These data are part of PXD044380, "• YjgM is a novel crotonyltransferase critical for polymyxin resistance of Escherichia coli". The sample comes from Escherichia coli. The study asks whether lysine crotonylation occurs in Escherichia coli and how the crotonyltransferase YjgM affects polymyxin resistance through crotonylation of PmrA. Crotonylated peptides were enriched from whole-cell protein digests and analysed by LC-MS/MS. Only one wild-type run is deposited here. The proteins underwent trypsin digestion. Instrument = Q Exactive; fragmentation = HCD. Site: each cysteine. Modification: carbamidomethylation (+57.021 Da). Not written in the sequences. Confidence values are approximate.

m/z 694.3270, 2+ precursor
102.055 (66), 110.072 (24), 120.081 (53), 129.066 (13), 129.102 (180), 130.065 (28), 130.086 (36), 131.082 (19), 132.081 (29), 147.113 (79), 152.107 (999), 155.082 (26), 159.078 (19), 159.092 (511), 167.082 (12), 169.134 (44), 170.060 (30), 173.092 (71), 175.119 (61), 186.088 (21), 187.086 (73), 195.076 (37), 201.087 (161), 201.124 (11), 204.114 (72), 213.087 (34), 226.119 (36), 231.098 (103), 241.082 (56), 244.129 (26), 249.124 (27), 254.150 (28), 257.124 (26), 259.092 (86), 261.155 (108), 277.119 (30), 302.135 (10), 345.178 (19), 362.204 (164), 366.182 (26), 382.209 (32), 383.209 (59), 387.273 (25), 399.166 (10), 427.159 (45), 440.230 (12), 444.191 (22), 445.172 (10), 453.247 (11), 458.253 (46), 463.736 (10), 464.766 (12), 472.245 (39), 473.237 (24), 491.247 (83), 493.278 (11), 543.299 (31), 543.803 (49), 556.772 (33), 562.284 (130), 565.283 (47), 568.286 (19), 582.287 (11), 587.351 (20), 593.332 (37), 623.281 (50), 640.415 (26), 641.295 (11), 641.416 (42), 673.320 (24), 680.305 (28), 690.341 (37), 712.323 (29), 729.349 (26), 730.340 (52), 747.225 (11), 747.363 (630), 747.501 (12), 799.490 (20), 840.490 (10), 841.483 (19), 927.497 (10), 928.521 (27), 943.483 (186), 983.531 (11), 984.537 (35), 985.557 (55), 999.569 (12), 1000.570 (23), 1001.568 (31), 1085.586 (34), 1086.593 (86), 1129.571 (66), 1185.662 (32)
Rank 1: EEWK(+68.03)GQAETNK, probability 0.99
Formula: C60H90N16O22
Theoretical neutral mass: 1386.6416 Da
Precursor error: -1.5 ppm
Bonds covered: 9 of 10
Species: Escherichia coli
Residues the ladder does not order: none
Annotation: 747.363 = y7; 159.092 = imm(W); 943.483 = y8; 129.102 = y1-H2O; 362.204 = y3; 201.087 = int(AE); 562.284 = y5; 261.155 = y2; 231.098 = a2; 259.092 = b2; 491.247 = y4; 147.113 = y1; 173.092 = int(AE-CO); 1129.571 = y9; 102.055 = a1; 383.209 = int(WK(+68.03)); 241.082 = b2-H2O; 730.340 = y7-NH3; 623.281 = b4-H2O; 565.283 = y9^2; 427.159 = b3-H2O; 472.245 = y8^2; 690.341 = y6; 130.086 = y1-NH3; 556.772 = y9-NH3^2; 382.209 = int(K(+68.03)GQ); 254.150 = int(K(+68.03)G); 680.305 = b5-H2O; 257.124 = int(GQA); 729.349 = y7-H2O; 244.129 = y2-NH3; 673.320 = y6-NH3; 473.237 = y4-H2O; 186.088 = int(GQ); 345.178 = y3-NH3; 568.286 = int(WK(+68.03)GQ); 440.230 = int(WK(+68.03)G); 641.295 = b4; 453.247 = int(K(+68.03)GQA); 445.172 = b3; 302.135 = int(AET); 463.736 = y8-NH3^2